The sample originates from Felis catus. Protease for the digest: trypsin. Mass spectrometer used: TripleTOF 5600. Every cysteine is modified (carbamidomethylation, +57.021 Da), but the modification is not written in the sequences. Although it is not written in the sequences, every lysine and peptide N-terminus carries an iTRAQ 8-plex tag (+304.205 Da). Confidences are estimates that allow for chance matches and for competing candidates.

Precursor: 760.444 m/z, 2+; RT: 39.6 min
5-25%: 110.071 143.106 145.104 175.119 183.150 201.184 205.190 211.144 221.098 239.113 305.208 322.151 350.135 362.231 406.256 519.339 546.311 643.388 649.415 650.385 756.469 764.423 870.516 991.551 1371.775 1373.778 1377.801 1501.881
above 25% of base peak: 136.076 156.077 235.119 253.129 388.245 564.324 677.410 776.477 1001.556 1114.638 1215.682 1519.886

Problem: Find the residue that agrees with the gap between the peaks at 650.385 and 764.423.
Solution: A difference of 114.038 is observed; it matches asparagine (N), residue mass 114.043.

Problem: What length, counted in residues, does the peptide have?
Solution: It contains 12 residues.

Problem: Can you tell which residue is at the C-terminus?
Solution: Arginine, written R.

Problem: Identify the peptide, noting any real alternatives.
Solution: TLMNLGGLAVAR (almost certain)

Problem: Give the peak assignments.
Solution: 175.119 is y1, 406.256 is b1, 519.339 is b2, 643.388 is y7, 650.385 is b3, 756.469 is y8, 764.423 is b4, 870.516 is y9, 991.551 is b7, 1001.556 is y10, 1114.638 is y11, 1519.886 is parent

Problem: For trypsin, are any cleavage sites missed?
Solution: None were missed.

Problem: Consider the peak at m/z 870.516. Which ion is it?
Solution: The peak at m/z 870.516 is y9: the last 9 residues (NLGGLAVAR), charge 1+.

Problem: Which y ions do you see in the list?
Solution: y1, y7, y8, y9, y10 and y11.

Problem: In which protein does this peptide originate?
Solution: Transgelin (TAGLN2, A0ABI7XMM5), residues 196 to 207.